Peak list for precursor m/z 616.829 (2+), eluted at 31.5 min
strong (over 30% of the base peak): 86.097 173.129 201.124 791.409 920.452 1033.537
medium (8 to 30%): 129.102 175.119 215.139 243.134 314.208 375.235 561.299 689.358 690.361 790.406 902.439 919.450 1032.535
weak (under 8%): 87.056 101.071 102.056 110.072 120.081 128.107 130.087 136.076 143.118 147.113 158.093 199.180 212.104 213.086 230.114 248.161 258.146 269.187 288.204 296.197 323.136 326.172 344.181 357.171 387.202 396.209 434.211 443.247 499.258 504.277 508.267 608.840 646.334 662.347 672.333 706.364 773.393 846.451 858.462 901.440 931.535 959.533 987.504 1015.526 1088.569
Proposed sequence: SILETQGESLR (65%); else SIIETQGESLR (30%)
These differ only by I and L, which have the same mass.
Identified fragments under the best match: y1 +R 175.12; y2 +L 288.20; y3 +S 375.24; y4 +E 504.28; y5 +G 561.30; y6 +Q 689.36; y7 +T 790.41; y8 +E 919.45; y9 +L 1032.54; b2 +SI 201.12; b3 +L 314.21; b4 +E 443.25; y1-NH3 158.09; y6-NH3 672.33; y8-H2O 901.44; b3-H2O 296.20; a2 173.13; internal-TQ-H2O 212.10; internal-LE-CO 215.14; internal-TQ 230.11; internal-LE 243.13; internal-LET-H2O 326.17; internal-LET 344.18; Imm-L/I 86.10; Imm-Q 101.07; Imm-E 102.06

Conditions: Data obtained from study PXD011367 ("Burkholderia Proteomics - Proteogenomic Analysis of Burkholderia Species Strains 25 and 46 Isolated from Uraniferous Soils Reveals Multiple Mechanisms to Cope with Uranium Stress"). Species sampled: Burkholderia sp. H5.7(2011). Recorded for this sample: strain: SRS-46; genome: SAMN08567954; material: cells; treatment: untreated (no uranium); dose: 0 µM uranium; time: 1 day; medium: 4 M medium with 0.04% yeast extract. Protein digestion was performed with trypsin. Instrument used: Q Exactive.